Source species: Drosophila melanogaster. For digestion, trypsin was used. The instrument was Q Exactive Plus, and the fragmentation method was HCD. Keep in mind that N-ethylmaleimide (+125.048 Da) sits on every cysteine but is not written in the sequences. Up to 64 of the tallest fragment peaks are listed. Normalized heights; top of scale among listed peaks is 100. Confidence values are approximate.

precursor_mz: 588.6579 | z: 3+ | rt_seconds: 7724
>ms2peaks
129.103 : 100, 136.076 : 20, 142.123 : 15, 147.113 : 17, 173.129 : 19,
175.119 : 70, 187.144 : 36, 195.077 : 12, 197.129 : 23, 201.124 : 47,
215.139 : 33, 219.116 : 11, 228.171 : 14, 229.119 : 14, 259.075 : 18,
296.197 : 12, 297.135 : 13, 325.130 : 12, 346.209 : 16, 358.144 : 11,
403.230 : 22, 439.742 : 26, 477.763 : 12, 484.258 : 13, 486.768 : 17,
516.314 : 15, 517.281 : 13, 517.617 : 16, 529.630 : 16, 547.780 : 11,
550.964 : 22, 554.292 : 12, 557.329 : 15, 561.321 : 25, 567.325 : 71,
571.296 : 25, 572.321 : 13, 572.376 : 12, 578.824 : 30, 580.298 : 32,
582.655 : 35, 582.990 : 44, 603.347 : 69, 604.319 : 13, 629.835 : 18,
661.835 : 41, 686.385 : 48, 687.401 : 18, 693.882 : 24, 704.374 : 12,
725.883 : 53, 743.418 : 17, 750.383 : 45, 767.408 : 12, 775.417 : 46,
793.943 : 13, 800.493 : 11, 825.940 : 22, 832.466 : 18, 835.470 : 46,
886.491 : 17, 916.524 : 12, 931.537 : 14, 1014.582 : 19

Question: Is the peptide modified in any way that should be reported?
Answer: Yes, record oxidation on M10.

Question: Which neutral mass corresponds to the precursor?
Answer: Using (m/z − 1.00728) × 3, the mass is 1762.952 Da.

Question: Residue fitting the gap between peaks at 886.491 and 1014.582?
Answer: A difference of 128.091 is observed; it matches lysine (K), residue mass 128.095.

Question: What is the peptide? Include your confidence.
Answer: LTVKDITDKM[+15.9949]SLLDR
Certainty: near certain
Other contenders: none found

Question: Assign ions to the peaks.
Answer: int. TV-CO (173.13), y1 (175.12), a2 (187.14), b2-H2O (197.13), int. TV (201.12), b2 (215.14), int. VK (228.17), int. DI (229.12), b3-H2O (296.20), y3 (403.23), y7^2 (439.74), y12^3 (484.26), y4 (516.31), y13^3 (517.28), y13^3 isotope (517.62), y9^2 (547.78), y14^3 (550.96), b5 (557.33), precursor-CH4SO^3 (567.33), y10-CH4SO^2 (572.32), precursor-H2O^3 (582.66), precursor-H2O^3 isotope (582.99), y5 (603.35), y10^2 (604.32), y11-CH4SO^2 (629.84), y11^2 (661.84), y6-CH4SO (686.39), y12-CH4SO^2 (693.88), y12^2 (725.88), y13-CH4SO^2 (743.42), y6 (750.38), y13^2 (775.42), y14-CH4SO^2 (793.94), y14^2 (825.94), b8 (886.49), b9 (1014.58)